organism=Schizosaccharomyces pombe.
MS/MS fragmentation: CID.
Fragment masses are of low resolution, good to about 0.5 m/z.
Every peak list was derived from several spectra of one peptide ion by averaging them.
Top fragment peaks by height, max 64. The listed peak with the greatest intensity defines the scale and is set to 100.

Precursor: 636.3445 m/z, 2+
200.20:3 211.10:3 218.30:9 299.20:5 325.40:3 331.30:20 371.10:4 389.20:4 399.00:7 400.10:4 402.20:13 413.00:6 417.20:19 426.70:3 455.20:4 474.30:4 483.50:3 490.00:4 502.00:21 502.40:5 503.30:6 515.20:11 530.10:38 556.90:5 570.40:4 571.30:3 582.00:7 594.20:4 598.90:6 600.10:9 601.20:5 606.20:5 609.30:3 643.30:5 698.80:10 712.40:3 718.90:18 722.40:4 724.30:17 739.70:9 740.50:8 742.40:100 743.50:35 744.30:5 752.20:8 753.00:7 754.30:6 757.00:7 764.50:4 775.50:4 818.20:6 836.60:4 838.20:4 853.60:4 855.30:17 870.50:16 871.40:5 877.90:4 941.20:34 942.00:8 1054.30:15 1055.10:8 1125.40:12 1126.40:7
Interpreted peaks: 218.30 = y2 | 331.30 = y3 | 399.00 = b3-H2O | 402.20 = y4 | 417.20 = b3 | 502.00 = a4 | 515.20 = y5 | 530.10 = b4 | 643.30 = b5 | 742.40 = y7 | 743.50 = y7 M+1 | 855.30 = y8 | 870.50 = b7 | 871.40 = b7 M+1 | 941.20 = b8 | 1054.30 = b9 | 1125.40 = b10 | 1126.40 = b10 M+1
ID: C[Pyro-carbamidomethyl]SWIINLALAK
Est. probability: 0.99
Share of listed intensity explained: 60%; Cleavages seen: 8 of 10; Source protein: Farnesyl pyrophosphate synthase (fps1, O14230); Protein positions: 259-269; Organism: Schizosaccharomyces pombe